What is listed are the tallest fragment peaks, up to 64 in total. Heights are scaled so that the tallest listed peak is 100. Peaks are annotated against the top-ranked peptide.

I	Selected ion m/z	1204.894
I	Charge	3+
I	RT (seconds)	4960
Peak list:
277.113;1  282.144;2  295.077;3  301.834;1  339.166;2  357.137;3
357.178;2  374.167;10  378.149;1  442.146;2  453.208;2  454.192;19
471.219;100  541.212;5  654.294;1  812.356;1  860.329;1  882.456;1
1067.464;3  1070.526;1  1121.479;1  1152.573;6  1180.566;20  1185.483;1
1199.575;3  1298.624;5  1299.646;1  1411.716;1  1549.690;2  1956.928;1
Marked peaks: 277.113 y3 | 282.144 int(PPS) | 295.077 b2 | 339.166 int(PPSG) | 357.137 y4-NH3 | 357.178 int(LQD) | 374.167 y4 | 378.149 b3-CH4SO | 442.146 b3 | 453.208 y5-H2O | 454.192 y5-NH3 | 471.219 y5 | 541.212 b4 | 654.294 b5 | 1121.479 b9-CH4SO | 1185.483 b9
Peptide call: M(ox)M(ox)FVLQDC(cam)QPLVVGGQEYKEDLGTNSGLPPSGN - 90%
Modifications: oxidation on M1, oxidation on M2 and carbamidomethylation on C8 | Chemical formula: C154H242N40O54S3 | Calculated monoisotopic mass: 3611.6582 Da | Intensity explained: 76% | Bonds covered: 8 of 32 | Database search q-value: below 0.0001 | Protein: Cupin type-2 domain-containing protein (SMACR_03348, A0A8S8ZK08) | Position in protein: 160-192 | Precursor neutral mass: 3611.660 Da | Order not fixed by the main ion series: Q6-Q9, P10-L28, S31-N33

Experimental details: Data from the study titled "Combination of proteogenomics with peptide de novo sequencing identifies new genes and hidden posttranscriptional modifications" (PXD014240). Organism(s): Sordaria macrospora. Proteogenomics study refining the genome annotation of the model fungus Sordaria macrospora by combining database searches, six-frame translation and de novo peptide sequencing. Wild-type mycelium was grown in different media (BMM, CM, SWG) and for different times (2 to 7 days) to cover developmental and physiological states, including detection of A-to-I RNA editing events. Sample details: strain: R19027 (wild type); genotype: wild type; genome: PRJNA391581; material: mycelium; time: 7 days; medium: BMM liquid medium; method: trypsin digestion, pH 8. Protease: trypsin.